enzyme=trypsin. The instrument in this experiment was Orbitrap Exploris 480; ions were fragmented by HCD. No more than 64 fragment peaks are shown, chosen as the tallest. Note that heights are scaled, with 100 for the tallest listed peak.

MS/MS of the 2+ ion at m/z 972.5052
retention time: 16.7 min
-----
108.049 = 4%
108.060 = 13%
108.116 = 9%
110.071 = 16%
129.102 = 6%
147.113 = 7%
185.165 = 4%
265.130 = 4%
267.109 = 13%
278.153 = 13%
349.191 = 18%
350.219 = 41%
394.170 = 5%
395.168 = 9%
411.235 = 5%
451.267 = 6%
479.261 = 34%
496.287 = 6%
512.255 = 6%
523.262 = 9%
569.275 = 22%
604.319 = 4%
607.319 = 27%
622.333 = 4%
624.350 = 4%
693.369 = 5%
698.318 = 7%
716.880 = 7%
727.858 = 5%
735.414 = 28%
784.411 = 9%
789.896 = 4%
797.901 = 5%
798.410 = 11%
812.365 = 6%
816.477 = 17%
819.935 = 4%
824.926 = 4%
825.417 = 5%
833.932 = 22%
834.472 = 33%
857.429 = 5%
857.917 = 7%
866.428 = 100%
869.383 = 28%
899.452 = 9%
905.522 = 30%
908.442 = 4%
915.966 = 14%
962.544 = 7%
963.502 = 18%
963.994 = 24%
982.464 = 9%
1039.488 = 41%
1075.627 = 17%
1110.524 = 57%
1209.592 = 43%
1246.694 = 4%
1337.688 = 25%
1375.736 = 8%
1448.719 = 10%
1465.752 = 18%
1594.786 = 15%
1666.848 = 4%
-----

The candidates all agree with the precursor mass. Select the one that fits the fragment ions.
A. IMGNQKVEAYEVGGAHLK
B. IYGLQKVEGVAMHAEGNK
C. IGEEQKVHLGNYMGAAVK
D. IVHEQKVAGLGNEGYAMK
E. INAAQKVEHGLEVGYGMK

D. b and y ions matched: 3 for A, 3 for B, 4 for C, 32 for D and 6 for E.

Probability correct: 99%
Annotated peaks: 147.113 [y1]; 278.153 [y2]; 349.191 [y3]; 512.255 [y4]; 569.275 [y5]; 698.318 [y6]; 812.365 [y7]; 869.383 [y8]; 982.464 [y9]; 1039.488 [y10]; 1110.524 [y11]; 1209.592 [y12]; 1337.688 [y13]; 1465.752 [y14]; 1594.786 [y15]; 797.901 [y15^2]; 866.428 [y16^2]; 915.966 [y17^2]; 350.219 [b3]; 479.261 [b4]; 607.319 [b5]; 735.414 [b6]; 905.522 [b8]; 962.544 [b9]; 1075.627 [b10]; 1246.694 [b12]; 1375.736 [b13]; 716.880 [b14^2]; 798.410 [b15^2]; 1666.848 [b16]; 833.932 [b16^2]; 899.452 [b17^2]; 129.102 [y1-H2O]; 1448.719 [y14-NH3]; 857.429 [y16-H2O^2]; 857.917 [y16-NH3^2]; 816.477 [b7-H2O]; 789.896 [b15-NH3^2]; 824.926 [b16-H2O^2]; 825.417 [b16-NH3^2]; 185.165 [a2]; 451.267 [a4]; 963.502 [precursor-H2O^2]; 963.994 [precursor-NH3^2]; 267.109 [int. HE]; 395.168 [int. HEQ]; 523.262 [int. HEQK]; 110.071 [imm H]